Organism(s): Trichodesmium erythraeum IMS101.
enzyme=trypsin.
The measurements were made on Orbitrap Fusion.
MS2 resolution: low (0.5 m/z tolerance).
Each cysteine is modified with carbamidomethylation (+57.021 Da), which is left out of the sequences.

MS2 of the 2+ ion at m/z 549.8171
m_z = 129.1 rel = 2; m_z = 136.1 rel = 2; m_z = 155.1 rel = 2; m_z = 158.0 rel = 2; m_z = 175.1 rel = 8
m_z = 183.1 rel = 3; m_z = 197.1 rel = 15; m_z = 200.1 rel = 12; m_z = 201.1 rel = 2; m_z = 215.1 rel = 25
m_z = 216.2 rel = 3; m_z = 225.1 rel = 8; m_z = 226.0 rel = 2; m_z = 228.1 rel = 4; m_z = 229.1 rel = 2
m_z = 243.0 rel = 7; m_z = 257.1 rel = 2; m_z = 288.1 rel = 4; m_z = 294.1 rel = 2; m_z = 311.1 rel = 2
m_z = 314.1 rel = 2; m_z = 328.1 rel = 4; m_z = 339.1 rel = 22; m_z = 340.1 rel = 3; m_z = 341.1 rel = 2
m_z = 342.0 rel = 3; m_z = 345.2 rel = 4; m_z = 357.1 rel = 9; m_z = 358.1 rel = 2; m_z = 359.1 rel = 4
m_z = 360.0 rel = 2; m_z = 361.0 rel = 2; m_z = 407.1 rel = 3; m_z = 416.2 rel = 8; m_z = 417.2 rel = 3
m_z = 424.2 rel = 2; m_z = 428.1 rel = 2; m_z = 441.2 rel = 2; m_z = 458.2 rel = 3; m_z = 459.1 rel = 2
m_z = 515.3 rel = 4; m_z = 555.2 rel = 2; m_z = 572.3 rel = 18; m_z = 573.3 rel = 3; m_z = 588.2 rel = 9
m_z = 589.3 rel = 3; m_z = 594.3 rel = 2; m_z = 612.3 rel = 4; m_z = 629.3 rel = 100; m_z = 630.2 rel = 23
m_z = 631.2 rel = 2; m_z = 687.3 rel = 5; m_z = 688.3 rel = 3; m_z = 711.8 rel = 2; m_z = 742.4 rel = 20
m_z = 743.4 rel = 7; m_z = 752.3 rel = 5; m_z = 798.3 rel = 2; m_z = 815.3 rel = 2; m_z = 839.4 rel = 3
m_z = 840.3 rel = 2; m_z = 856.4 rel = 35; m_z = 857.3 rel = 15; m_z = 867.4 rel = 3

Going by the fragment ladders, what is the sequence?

Precursor record: m/z 549.8171 | charge 2+ | neutral mass 1097.620 Da.

Start at 19.018 (water plus a proton) and follow the y series from the C-terminus:
y1 175.1: +156.1 = R
y2 288.1: +113.0 = L/I
y3 345.2: +57.1 = G
y4 458.2: +113.0 = L/I
y5 515.3: +57.1 = G
y6 572.3: +57.0 = G
y7 629.3: +57.0 = G
y8 742.4: +113.1 = L/I
y9 856.4: +114.0 = N
From the last y ion up to MH+: 242.2 = a gap that could be E + L/I, or K/Q + N

b fragments, read from the N-terminus, starting with one proton (1.007):
b2 243.0: +242.0 = a gap that could be E + L/I, or K/Q + N
b3 357.1: +114.1 = N

Partial sequence: <242.0>NLGGGLGLR. Mass does not tell L from I, so L stands for either.

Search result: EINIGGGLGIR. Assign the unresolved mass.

The gap of 242.0 is EI, calculated 242.127.
Peptide mass: 1097.619 Da (calculated).

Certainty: 0.99
Fragment ions: {"y_1": 175.1, "a_2": 215.1, "b_2-H2O": 225.1, "b_2": 243.0, "y_2": 288.1, "y_3-NH3": 328.1, "b_3-H2O": 339.1, "y_3": 345.2, "b_3": 357.1, "b_3 isotope": 358.1, "y_4": 458.2, "y_5": 515.3, "y_6": 572.3, "y_6 isotope": 573.3, "y_7-NH3": 612.3, "y_7": 629.3, "y_7 isotope": 630.2, "y_8": 742.4, "y_8 isotope": 743.4, "y_9-NH3": 839.4, "y_9-NH3 isotope": 840.3, "y_9": 856.4, "y_9 isotope": 857.3}